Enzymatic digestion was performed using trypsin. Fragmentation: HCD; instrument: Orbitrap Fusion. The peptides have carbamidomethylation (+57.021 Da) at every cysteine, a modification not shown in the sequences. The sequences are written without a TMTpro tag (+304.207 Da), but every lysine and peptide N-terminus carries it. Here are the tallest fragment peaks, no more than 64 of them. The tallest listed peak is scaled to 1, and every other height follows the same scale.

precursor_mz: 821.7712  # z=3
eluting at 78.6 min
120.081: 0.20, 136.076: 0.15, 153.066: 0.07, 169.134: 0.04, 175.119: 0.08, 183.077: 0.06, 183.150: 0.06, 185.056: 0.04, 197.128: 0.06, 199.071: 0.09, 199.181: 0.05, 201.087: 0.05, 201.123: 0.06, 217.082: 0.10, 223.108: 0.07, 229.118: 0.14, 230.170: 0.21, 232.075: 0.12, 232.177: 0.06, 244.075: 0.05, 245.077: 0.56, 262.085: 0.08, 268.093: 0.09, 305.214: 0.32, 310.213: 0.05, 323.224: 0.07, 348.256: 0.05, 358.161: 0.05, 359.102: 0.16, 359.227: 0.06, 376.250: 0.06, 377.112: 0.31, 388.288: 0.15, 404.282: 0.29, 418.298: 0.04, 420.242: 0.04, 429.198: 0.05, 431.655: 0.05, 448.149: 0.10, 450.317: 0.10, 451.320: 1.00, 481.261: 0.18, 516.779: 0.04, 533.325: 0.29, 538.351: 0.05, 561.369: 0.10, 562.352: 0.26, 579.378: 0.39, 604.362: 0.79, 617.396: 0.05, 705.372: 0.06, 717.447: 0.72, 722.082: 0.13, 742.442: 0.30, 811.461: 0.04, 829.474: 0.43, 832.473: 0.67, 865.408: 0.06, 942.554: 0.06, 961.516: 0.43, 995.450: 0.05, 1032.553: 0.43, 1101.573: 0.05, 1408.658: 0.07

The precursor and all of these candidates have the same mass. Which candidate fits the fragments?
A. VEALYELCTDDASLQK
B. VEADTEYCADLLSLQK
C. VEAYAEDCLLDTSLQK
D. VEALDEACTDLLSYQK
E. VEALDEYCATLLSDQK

Select D (VEALDEACTDLLSYQK). Match counts for b and y ions: 6 for A, 5 for B, 5 for C, 13 for D and 8 for E.

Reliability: high
Assigned peaks:
- y1 +K, 451.32
- y2 +Q, 579.38
- y3 +Y, 742.44
- y4 +S, 829.47
- y5 +L, 942.55
- b1 +V, 404.28
- b2 +E, 533.33
- b3 +A, 604.36
- b4 +L, 717.45
- b5 +D, 832.47
- b6 +E, 961.52
- b7 +A, 1032.55
- b10 +CTD, 1408.66
- y2-H2O, 561.37
- y2-NH3, 562.35
- y4-H2O, 811.46
- int. EA-H2O, 183.08
- int. TD-H2O, 199.07
- int. EA, 201.09
- int. LS, 201.12
- int. TD, 217.08
- int. LD, 229.12
- int. AC, 232.08
- int. CT-H2O, 244.08
- int. DE, 245.08
- int. CT, 262.09
- int. LDE, 358.16
- int. CTD-H2O, 359.10
- int. CTD, 377.11
- int. EALD, 429.20
- int. ACTD, 448.15
- imm. Y, 136.08
- cleaved tag, 305.21